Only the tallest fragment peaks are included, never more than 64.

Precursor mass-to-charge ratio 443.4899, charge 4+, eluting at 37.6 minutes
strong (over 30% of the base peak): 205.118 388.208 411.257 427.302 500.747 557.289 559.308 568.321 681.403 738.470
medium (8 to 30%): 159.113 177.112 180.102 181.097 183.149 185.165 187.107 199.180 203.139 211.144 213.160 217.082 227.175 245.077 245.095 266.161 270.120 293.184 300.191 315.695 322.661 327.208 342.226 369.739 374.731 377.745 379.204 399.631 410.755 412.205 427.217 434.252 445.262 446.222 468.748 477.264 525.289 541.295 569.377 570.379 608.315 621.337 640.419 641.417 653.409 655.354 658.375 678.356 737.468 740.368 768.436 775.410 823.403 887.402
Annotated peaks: 217.082: b2; 270.120: y3; 446.222: b4; 468.748: y10-CH4SO 2+; 500.747: y10 2+; 525.289: y11-CH4SO 2+; 541.295: b5-H2O; 557.289: y11 2+; 559.308: b5; 658.375: b6; 740.368: y8; 823.403: y9-CH4SO; 887.402: y9
Peptide call: TDKTLVLLM[Oxidation]GKEGVHGG
Match probability: 99%
Other possibilities: -
Chemical formula: C76H131N21O25S
Calculated monoisotopic mass: 1769.9346 Da
Share of listed intensity explained: 21%
Bond coverage: 8 of 16
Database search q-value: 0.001
Neutral mass: 1769.930 Da

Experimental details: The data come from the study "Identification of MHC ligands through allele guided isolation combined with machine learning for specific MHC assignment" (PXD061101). Organism: Homo sapiens. Conditions of this sample: strain: LP-1; material: cell line MHC class I immunopeptides; extract: sequential acetonitrile elution (mix). The peptides were analyzed without enzymatic digestion. The measurements used Q Exactive as the mass spectrometer and HCD for fragmentation.